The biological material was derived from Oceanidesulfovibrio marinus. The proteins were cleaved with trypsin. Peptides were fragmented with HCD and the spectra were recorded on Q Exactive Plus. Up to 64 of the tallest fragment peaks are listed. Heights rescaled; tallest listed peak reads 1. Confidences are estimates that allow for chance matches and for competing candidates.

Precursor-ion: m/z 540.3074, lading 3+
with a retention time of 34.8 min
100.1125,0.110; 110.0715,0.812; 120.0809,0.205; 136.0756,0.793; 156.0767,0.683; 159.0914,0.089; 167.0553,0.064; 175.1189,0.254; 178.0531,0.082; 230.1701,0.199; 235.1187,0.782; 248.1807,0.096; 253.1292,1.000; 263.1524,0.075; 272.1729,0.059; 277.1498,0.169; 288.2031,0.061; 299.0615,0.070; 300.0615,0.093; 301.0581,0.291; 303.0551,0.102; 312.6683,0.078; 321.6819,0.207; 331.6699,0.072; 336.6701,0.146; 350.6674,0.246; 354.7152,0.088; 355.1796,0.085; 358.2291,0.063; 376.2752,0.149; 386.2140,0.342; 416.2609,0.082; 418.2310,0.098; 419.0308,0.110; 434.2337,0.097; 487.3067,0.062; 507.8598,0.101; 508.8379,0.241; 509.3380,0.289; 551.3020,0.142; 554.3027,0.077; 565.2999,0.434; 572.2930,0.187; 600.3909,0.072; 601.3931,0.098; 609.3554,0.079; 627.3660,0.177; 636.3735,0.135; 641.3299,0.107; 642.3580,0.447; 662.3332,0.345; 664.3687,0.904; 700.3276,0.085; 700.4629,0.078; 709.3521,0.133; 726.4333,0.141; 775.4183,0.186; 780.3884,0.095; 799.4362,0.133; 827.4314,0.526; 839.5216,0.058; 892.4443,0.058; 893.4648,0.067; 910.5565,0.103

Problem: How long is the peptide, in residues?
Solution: 14 residues.

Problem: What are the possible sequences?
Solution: [TMT6plex]-GAPATVLAHWPGGR
Probability: 0.99

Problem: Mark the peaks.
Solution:
  110.0715 immonium H
  159.0914 immonium W
  175.1189 y1
  230.1701 tag ion
  355.1796 y6 2+
  358.2291 b2
  386.2140 y4
  572.2930 y5
  609.3554 b5-H2O
  627.3660 b5
  709.3521 y6
  726.4333 b6
  780.3884 y7
  839.5216 b7
  893.4648 y8
  910.5565 b8